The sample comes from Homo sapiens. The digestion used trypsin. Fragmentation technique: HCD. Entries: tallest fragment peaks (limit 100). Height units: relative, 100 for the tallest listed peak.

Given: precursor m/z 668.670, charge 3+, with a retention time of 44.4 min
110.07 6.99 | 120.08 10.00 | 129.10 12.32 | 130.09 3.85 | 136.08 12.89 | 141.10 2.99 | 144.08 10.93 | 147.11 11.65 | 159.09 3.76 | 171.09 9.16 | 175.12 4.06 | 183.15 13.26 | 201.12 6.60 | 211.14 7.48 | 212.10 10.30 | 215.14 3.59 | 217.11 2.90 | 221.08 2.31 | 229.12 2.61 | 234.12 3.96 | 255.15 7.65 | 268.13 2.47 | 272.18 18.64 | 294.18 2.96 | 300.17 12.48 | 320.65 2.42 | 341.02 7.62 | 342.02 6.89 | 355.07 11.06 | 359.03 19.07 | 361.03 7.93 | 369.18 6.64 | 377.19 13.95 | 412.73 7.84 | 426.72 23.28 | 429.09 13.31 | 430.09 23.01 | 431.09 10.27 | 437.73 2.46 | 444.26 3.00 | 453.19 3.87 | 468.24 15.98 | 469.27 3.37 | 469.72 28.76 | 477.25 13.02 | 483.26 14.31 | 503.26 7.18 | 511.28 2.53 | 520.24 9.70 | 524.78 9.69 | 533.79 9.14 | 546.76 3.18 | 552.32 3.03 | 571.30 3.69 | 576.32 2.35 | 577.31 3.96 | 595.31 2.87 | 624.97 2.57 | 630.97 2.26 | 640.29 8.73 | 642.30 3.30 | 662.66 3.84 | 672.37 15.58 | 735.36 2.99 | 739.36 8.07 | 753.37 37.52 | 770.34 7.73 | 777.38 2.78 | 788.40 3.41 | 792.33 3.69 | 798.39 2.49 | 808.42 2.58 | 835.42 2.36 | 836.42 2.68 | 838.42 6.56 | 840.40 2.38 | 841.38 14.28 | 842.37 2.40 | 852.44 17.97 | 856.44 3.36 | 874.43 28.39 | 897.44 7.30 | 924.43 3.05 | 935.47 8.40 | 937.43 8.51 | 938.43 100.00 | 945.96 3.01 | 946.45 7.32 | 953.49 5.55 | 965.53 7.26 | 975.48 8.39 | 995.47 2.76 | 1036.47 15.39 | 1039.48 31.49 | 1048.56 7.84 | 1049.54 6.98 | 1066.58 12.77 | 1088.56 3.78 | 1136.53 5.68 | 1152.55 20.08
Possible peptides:
  LPNFGSHVLTPAEM(ox)EAFK (prob. 99%)
Mods: oxidation on M14
Formula: C91H138N22O27S
Share of listed intensity explained: 57%
Marked peaks: 110.07: immonium H, 120.08: immonium F, 129.10: y1-H2O, 130.09: y1-NH3, 147.11: y1, 183.15: a2, 211.14: b2, 212.10: internal-PN, 215.14: internal-LT, 294.18: y2, 377.19: b7^2, 426.72: b8^2, 469.72: y8^2, 483.26: b9^2, 520.24: y9^2, 524.78: b10-H2O^2, 533.79: b10^2, 640.29: internal-PNFGSH, 662.66: parent-H2O^3, 735.36: b7-H2O, 753.37: b7, 770.34: y6, 777.38: y7-CH4SO, 835.42: b8-NH3, 840.40: y15^2, 841.38: y7, 852.44: b8, 874.43: y8-CH4SO, 897.44: y16^2, 938.43: y8, 945.96: y17^2, 965.53: b9, 975.48: y9-CH4SO, 1039.48: y9, 1048.56: b10-H2O, 1049.54: b10-NH3, 1066.58: b10, 1088.56: y10-CH4SO, 1152.55: y10